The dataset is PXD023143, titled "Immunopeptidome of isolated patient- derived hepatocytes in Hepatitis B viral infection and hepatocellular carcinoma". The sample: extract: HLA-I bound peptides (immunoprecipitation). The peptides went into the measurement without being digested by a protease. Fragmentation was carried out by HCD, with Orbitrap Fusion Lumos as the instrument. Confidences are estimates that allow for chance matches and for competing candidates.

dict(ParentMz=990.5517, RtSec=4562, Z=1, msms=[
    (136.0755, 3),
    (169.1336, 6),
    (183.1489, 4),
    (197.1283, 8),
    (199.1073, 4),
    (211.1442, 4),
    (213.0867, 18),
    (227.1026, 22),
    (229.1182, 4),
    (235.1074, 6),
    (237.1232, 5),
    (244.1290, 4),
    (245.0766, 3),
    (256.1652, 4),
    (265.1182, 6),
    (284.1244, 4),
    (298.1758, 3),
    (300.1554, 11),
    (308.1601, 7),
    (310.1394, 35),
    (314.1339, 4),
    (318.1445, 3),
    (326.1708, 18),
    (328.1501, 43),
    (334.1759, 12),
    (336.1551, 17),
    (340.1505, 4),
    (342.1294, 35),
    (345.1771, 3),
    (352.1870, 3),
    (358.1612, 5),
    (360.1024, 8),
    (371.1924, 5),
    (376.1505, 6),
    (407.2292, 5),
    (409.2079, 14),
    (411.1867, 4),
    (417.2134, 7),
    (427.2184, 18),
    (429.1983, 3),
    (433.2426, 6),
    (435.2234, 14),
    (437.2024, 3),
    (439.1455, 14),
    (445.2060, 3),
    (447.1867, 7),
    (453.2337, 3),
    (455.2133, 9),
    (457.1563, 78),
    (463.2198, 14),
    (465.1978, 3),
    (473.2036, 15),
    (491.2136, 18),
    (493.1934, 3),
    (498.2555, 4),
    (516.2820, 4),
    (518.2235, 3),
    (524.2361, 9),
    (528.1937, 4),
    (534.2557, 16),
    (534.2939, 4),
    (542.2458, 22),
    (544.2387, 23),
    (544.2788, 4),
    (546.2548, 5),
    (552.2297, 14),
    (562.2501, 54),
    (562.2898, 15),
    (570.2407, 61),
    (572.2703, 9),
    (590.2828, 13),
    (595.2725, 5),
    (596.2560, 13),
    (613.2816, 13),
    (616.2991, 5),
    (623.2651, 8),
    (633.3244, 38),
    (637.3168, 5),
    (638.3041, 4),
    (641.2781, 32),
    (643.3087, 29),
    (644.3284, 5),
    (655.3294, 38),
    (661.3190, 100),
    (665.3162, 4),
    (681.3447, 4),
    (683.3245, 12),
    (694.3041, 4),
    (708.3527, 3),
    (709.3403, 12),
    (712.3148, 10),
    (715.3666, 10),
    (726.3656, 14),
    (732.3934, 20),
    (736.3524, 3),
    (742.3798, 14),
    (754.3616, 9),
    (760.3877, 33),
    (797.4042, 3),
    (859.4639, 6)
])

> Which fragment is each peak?
197.1283 is b2, 326.1708 is b3, 427.2184 is b4, 590.2828 is b5, 661.3190 is b6, 760.3877 is b7, 859.4639 is b8, 409.2079 is b4-H2O, 572.2703 is b5-H2O, 643.3087 is b6-H2O, 742.3798 is b7-H2O, 169.1336 is a2, 298.1758 is a3, 562.2898 is a5, 633.3244 is a6, 732.3934 is a7, 310.1394 is internal PET-H2O, 318.1445 is internal TYA-H2O, 328.1501 is internal PET, 334.1759 is internal YAV, 336.1551 is internal TYA, 433.2426 is internal YAVV, 435.2234 is internal TYAV, 465.1978 is internal ETYA, 491.2136 is internal PETY, 562.2501 is internal PETYA, 136.0755 is imm Y

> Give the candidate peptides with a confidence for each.
VPETYAVVL
Assignment confidence: very strong, 99%

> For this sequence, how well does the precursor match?
The calculated value is m/z 990.5506, and the resulting error is +1.1 ppm.

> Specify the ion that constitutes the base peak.
At m/z 661.3190 the ion is b6, which denotes the first 6 residues (VPETYA), charge 1+.